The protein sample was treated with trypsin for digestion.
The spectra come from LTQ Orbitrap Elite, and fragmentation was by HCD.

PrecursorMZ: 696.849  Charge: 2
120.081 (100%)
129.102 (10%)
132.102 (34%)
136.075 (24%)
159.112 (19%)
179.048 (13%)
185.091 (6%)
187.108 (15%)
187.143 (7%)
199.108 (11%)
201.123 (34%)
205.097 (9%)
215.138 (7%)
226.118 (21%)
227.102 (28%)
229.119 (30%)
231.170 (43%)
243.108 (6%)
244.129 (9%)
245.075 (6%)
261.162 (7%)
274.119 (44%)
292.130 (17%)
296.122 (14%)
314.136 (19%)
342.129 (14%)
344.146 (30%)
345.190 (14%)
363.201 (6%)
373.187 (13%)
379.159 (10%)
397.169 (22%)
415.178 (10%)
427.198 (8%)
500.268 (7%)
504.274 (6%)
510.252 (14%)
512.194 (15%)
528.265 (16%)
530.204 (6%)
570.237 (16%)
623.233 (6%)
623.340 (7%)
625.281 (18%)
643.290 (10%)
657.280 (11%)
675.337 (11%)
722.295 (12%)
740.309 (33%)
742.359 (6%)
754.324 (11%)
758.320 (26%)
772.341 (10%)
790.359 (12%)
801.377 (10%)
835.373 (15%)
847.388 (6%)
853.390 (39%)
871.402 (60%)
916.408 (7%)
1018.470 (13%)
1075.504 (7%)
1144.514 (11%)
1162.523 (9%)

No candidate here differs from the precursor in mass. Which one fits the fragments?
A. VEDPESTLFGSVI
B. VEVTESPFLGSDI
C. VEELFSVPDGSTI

A; VEDPESTLFGSVI. The number of matched b and y ions is 9 for A, 4 for B and 2 for C.

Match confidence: near certain
Peak labels: y1 (132.102) | y2 (231.170) | b2 (229.119) | b3 (344.146) | b5 (570.237) | b7 (758.320) | b8 (871.402) | b9 (1018.470) | b11 (1162.523) | b7-18 (740.309) | b8-18 (853.390) | b11-18 (1144.514) | a2 (201.123) | internal-SV-28 (159.112) | internal-SV (187.108) | internal-TL-28 (187.143) | internal-PE-28 (199.108) | internal-FG (205.097) | internal-TL (215.138) | internal-GSV-18 (226.118) | internal-PE (227.102) | internal-GSV (244.129) | internal-ED (245.075) | internal-FGS-18 (274.119) | internal-FGS (292.130) | internal-PES-18 (296.122) | internal-PES (314.136) | internal-EDP (342.129) | internal-PEST (415.178) | internal-PESTL (528.265) | internal-PESTLF (675.337) | imm(F) (120.081)